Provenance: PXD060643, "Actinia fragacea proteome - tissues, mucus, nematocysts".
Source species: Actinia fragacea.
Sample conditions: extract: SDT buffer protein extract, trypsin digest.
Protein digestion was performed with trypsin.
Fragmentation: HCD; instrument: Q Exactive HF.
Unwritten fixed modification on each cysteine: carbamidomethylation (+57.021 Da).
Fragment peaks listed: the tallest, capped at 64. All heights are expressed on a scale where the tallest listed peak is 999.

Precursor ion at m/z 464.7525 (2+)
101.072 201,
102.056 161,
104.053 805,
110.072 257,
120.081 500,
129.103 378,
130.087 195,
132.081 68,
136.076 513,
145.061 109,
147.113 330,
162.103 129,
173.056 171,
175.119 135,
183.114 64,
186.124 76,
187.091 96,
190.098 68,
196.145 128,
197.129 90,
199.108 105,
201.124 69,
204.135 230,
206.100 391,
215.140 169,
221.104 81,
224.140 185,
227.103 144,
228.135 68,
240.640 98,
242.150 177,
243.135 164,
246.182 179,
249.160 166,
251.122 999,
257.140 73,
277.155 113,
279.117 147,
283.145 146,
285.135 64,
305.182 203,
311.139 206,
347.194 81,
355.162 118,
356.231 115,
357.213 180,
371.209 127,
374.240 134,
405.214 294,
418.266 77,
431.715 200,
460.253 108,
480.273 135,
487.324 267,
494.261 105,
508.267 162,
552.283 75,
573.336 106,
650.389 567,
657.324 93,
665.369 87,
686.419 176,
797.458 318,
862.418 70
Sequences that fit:
- MFYLQVK, 99%
Formula: C45H69N9O10S | Theoretical neutral mass: 927.4888 Da | Precursor error: +1.8 ppm | Intensity explained: 58% | Cleavages seen: 6 of 6 | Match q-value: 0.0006 | Source protein: Radixin-like (LOC116303168, A0A6P8IQI0) | Position in protein: 101-107 | Order not fixed by the main ion series: none
Peak assignments: y1 147.113, y2 246.182, y3 374.240, y4 487.324, y5 650.389, y6 797.458, b2 279.117, y1-H2O 129.103, y1-NH3 130.087, y3-H2O 356.231, y3-NH3 357.213, a2 251.122, int QV 228.135, int LQ 242.150, int YL-CO 249.160, int YL 277.155, int FY-CO 283.145, int FY 311.139, int YLQ 405.214, int FYLQ 552.283, immonium Q 101.072, immonium M 104.053, immonium F 120.081, immonium Y 136.076